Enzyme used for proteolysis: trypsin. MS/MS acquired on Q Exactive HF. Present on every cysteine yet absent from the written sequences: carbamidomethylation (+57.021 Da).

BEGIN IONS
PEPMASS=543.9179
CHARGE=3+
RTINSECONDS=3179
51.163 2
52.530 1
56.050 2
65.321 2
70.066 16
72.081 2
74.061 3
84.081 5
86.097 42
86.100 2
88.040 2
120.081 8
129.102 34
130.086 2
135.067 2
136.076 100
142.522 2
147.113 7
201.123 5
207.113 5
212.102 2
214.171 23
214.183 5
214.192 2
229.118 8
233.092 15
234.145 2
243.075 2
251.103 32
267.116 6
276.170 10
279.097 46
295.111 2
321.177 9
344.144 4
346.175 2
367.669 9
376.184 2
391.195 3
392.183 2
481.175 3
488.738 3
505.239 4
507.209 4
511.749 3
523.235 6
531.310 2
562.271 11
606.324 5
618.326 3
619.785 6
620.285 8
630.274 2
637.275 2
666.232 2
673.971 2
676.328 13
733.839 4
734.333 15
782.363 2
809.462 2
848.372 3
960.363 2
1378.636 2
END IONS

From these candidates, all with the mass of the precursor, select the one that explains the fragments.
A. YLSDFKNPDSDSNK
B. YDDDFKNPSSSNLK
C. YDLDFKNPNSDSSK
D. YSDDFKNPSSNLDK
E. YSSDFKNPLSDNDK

Option C: YDLDFKNPNSDSSK. Matched ions (b and y): 3 for A, 5 for B, 18 for C, 4 for D and 5 for E.

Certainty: almost certain, 99%
Assigned peaks: [(70.066, "immonium P"), (74.061, "y(1)^2+"), (84.081, "immonium K-17"), (86.097, "immonium L/I"), (88.040, "immonium D"), (120.081, "immonium F"), (129.102, "y(1)-18"), (130.086, "y(1)-17"), (136.076, "immonium Y"), (147.113, "y(1)"), (201.123, "int DL-28"), (212.102, "int NP"), (229.118, "int DL"), (234.145, "y(2)"), (251.103, "a(2)"), (276.170, "int FK"), (279.097, "b(2)"), (321.177, "y(3)"), (344.144, "int DLD"), (367.669, "y(7)^2+"), (376.184, "int LDF"), (391.195, "int DFK"), (392.183, "b(3)"), (488.738, "y(9)^2+"), (505.239, "int DFKN"), (507.209, "b(4)"), (523.235, "y(5)"), (562.271, "y(10)^2+"), (619.785, "y(11)^2+"), (620.285, "y(11)^2+ M+1"), (637.275, "y(6)"), (676.328, "y(12)^2+"), (733.839, "y(13)^2+"), (734.333, "y(7)"), (782.363, "b(6)"), (848.372, "y(8)")]